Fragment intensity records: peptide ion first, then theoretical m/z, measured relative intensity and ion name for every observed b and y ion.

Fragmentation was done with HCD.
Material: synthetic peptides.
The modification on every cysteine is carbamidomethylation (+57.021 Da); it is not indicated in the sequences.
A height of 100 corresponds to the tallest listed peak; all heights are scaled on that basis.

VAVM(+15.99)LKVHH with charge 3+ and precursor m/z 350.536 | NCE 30
156.077 | 100 <y(1)>
171.113 | 32 <b(2)>
293.136 | 20 <y(2)>
390.713 | 35 <y(6)(2+)>
392.204 | 11 <y(3)>
440.247 | 15 <y(7)(2+)>
475.766 | 13 <y(8)(2+)>
520.299 | 17 <y(4)>
633.383 | 29 <y(5)>
658.396 | 7 <b(6)>
780.419 | 14 <y(6)>

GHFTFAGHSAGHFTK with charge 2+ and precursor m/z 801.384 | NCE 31
147.113 | 12 <y(1)>
195.088 | 100 <b(2)>
248.160 | 9 <y(2)>
342.156 | 47 <b(3)>
395.229 | 12 <y(3)>
443.204 | 16 <b(4)>
532.288 | 5 <y(4)>
589.309 | 11 <y(5)>
590.272 | 16 <b(5)>
604.273 | 14 <b(12)(2+)>
660.346 | 7 <y(6)>
661.309 | 8 <b(6)>
677.807 | 5 <b(13)(2+)>
704.344 | 15 <y(13)(2+)>
728.331 | 8 <b(14)(2+)>
747.378 | 19 <y(7)>
884.437 | 9 <y(8)>
941.459 | 30 <y(9)>
1012.496 | 26 <y(10)>
1013.459 | 16 <b(10)>
1070.480 | 7 <b(11)>
1159.564 | 25 <y(11)>
1207.539 | 6 <b(12)>
1260.612 | 39 <y(12)>
1407.680 | 27 <y(13)>

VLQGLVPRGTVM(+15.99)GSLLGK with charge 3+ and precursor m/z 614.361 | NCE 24
204.134 | 2 <y(2)>
213.160 | 27 <b(2)>
341.218 | 15 <b(3)>
398.240 | 4 <b(4)>
511.324 | 4 <b(5)>
574.356 | 1 <y(6)>
610.392 | 2 <b(6)>
616.345 | 45 <y(12)(2+)>
665.879 | 26 <y(13)(2+)>
721.391 | 2 <y(7)>
722.421 | 13 <y(14)(2+)>
750.932 | 100 <y(15)(2+)>
814.961 | 88 <y(16)(2+)>
871.503 | 7 <y(17)(2+)>

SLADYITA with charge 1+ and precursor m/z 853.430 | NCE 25
191.103 | 5 <y(2)>
201.123 | 10 <b(2)>
387.187 | 42 <b(4)>
467.250 | 5 <y(4)>
550.251 | 100 <b(5)>
653.314 | 5 <y(6)>
663.335 | 68 <b(6)>
764.383 | 45 <b(7)>

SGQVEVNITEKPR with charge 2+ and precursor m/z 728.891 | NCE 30
145.061 | 15 <b(2)>
175.119 | 5 <y(1)>
272.172 | 38 <y(2)>
273.119 | 100 <b(3)>
372.188 | 30 <b(4)>
400.267 | 29 <y(3)>
429.246 | 2 <y(7)(2+)>
478.780 | 5 <y(8)(2+)>
501.230 | 31 <b(5)>
529.309 | 12 <y(4)>
543.301 | 9 <y(9)(2+)>
592.835 | 20 <y(10)(2+)>
600.299 | 13 <b(6)>
630.357 | 52 <y(5)>
656.865 | 9 <y(11)(2+)>
685.375 | 9 <y(12)(2+)>
714.342 | 6 <b(7)>
743.441 | 24 <y(6)>
827.426 | 9 <b(8)>
857.484 | 90 <y(7)>
928.473 | 2 <b(9)>
956.552 | 73 <y(8)>
1057.516 | 2 <b(10)>
1085.595 | 97 <y(9)>
1184.663 | 35 <y(10)>

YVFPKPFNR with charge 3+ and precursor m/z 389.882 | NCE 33
175.119 | 5 <y(1)>
263.139 | 4 <b(2)>
267.145 | 4 <y(4)(2+)>
289.162 | 2 <y(2)>
331.193 | 6 <y(5)(2+)>
379.719 | 10 <y(6)(2+)>
436.230 | 6 <y(3)>
453.253 | 7 <y(7)(2+)>
533.283 | 100 <y(4)>
661.378 | 15 <y(5)>
758.431 | 20 <y(6)>